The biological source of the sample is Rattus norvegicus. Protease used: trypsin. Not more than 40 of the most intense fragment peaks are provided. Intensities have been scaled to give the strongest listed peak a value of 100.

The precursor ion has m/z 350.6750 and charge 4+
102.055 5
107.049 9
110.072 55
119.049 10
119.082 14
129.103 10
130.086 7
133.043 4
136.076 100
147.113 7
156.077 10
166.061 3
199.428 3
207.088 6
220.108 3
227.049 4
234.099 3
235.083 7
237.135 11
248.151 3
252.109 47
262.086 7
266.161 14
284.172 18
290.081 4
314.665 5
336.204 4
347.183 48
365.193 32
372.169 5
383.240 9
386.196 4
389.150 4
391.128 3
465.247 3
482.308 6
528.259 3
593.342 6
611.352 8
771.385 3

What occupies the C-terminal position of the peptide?
Lysine (K).

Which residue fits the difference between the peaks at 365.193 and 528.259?
It works out to 163.066, which fits tyrosine (Y) (residue mass 163.063).

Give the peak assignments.
* 147.11 = y_1 +K
* 284.17 = y_2 +H
* 383.24 = y_3 +V
* 482.31 = y_4 +V
* 611.35 = y_5 +E
* 771.39 = y_6 +C[+57.0215]
* 386.20 = y_6(2+)
* 252.11 = b_2 +HN
* 365.19 = b_3 +L
* 528.26 = b_4 +Y
* 129.10 = y_1-H2O
* 130.09 = y_1-NH3
* 266.16 = y_2-H2O
* 593.34 = y_5-H2O
* 234.10 = b_2-H2O
* 235.08 = b_2-NH3
* 347.18 = b_3-H2O
* 237.14 = internal-VH
* 262.09 = internal-TC[+57.0215]
* 290.08 = internal-C[+57.0215]E
* 336.20 = internal-VVH
* 389.15 = internal-C[+57.0215]EV
* 391.13 = internal-TC[+57.0215]E
* 465.25 = internal-EVVH
* 102.06 = imm. E
* 110.07 = imm. H
* 133.04 = imm. C(cam)
* 136.08 = imm. Y

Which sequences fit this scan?
* HNLYTC[+57.0215]EVVHK (0.99)

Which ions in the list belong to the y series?
y1, y2, y3, y4, y5 and y6.

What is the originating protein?
Ig kappa chain C region, A allele (P01836), residues 81 to 91; it is shared, with other genes numbering 4.